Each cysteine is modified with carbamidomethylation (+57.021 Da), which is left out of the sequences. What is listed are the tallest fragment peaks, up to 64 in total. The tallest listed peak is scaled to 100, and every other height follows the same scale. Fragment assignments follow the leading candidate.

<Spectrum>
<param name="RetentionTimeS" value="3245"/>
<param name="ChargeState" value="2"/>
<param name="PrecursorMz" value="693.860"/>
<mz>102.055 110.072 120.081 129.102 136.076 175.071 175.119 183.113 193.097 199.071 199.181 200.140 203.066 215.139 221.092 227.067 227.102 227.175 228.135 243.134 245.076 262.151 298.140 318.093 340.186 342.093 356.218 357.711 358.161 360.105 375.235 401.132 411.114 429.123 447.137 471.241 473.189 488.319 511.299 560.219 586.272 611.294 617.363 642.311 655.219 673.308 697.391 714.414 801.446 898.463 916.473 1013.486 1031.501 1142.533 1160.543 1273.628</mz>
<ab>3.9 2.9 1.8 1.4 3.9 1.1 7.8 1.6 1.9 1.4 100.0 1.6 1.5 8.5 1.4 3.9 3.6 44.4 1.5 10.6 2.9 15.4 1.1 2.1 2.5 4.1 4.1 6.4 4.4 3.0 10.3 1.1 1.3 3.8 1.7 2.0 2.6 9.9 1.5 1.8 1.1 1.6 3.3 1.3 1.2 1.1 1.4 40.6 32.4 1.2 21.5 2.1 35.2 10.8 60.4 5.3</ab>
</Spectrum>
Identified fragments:
175.119: y1+ +R
262.151: y2+ +S
375.235: y3+ +L
488.319: y4+ +L
617.363: y5+ +E
714.414: y6+ +P
357.711: y6++
801.446: y7+ +S
916.473: y8+ +D
1031.501: y9+ +D
1160.543: y10+ +E
1273.628: y11+ +L
227.175: b2+ +LL
356.218: b3+ +E
471.241: b4+ +D
586.272: b5+ +D
673.308: b6+ +S
697.391: y6-NH3+
898.463: y8-H2O+
1013.486: y9-H2O+
1142.533: y10-H2O+
199.181: a2+
175.071: int. DS-CO
203.066: int. DS
215.139: int. LE-CO
227.067: int. ED-H2O
227.102: int. PE
243.134: int. LE
245.076: int. ED
318.093: int. DDS
340.186: int. PEL
342.093: int. EDD-H2O
358.161: int. LED
360.105: int. EDD
447.137: int. EDDS
473.189: int. LEDD
102.055: E immonium
Candidate sequences:
- LLEDDSPELLSR: 99%
Backbone bonds with an ion: 11 of 11 | Taxon: Myxococcus xanthus | Precursor neutral mass: 1385.705 Da

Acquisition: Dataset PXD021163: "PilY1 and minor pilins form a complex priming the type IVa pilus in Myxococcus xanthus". The sample under study is from Myxococcus xanthus DK 1622. Sample details: strain: DK1622 derivative. Protein digestion was performed with trypsin. The measurements were made on Q Exactive.